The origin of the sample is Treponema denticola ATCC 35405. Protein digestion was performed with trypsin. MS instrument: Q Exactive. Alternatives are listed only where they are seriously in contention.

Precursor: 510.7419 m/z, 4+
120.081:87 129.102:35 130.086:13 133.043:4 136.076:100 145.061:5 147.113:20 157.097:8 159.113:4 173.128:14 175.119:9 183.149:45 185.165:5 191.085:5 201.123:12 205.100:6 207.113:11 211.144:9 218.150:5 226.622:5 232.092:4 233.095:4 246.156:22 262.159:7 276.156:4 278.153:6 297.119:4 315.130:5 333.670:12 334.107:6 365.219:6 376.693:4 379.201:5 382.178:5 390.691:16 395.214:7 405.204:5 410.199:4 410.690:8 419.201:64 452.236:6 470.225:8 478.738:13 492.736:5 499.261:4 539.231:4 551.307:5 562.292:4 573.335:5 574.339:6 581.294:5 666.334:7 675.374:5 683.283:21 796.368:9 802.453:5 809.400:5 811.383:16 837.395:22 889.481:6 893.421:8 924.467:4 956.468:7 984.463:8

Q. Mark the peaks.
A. imm(F) 120.081, y1-H2O 129.102, y1-NH3 130.086, imm(C(cam)) 133.043, imm(Y) 136.076, int GS 145.061, y1 147.113, int GV 157.097, int PL-CO 183.149, int TM-CO 205.100, int PL 211.144, b4++ 226.622, int TM 233.095, b5++ 276.156, y2 278.153, b6++ 333.670, y3 379.201, b7-NH3++ 382.178, b7++ 390.691, b3 395.214, b8-H2O++ 410.199, b8-NH3++ 410.690, b8++ 419.201, b4 452.236, b9++ 492.736, y4 539.231, b5 551.307, b6 666.334, y6 683.283, y7 796.368, a8 809.400, b8 837.395, y8 893.421, a9 956.468, b9 984.463

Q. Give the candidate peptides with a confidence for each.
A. RTHGVDNGFYPLGSC(cam)TMK
Assignment confidence: 99%
Also possible: n/a

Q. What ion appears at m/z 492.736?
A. m/z 492.736 = b9++; the first 9 residues (RTHGVDNGF), charge 2+.

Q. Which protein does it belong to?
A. Probable glycine dehydrogenase (decarboxylating) subunit 2 (gcvPB, P62031), residues 57 to 74.